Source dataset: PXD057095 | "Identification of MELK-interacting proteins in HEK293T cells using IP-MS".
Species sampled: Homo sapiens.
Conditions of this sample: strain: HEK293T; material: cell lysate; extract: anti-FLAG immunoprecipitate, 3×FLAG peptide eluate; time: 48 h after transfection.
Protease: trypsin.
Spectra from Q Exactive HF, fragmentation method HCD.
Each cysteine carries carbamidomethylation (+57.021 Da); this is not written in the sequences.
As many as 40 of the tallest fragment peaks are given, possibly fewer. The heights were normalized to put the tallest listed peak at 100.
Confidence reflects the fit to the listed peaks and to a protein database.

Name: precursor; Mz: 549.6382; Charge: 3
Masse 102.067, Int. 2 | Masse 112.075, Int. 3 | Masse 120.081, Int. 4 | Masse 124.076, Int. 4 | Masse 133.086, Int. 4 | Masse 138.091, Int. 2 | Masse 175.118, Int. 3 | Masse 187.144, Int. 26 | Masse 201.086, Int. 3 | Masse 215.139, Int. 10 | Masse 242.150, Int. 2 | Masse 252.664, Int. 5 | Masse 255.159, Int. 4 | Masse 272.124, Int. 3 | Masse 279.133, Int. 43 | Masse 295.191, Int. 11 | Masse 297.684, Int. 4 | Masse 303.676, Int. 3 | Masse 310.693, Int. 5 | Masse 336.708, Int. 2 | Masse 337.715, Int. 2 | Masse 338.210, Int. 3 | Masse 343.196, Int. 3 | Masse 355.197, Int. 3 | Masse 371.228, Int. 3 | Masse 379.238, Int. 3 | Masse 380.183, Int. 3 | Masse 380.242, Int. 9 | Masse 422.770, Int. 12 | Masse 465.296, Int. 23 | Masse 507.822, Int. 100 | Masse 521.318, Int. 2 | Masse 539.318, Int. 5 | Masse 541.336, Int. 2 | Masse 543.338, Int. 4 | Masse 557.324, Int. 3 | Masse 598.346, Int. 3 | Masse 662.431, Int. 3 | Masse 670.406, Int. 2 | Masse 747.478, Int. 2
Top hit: TISALAIAALAEAATPY
Conf.: high, 90%
Other candidates: none
Modified residues: none; Chemical formula: C75H123N17O24; Calculated monoisotopic mass: 1645.8927 Da; Precursor mass error: +0.1 ppm; Cleavages seen: 5 of 16; Protein match: Splicing factor 3B subunit 1 (SF3B1, O75533); Taxon: Homo sapiens; Precursor neutral mass: 1645.893 Da; Peptide ends: one end was not made by the enzyme
Peak assignments:
ion	m/z
a2	187.144
b2	215.139
int(AEA)	272.124
y2	279.133
int(SALA)	343.196
b4-H2O	355.197
y3	380.183
b6-H2O	539.318
b6	557.324
b7	670.406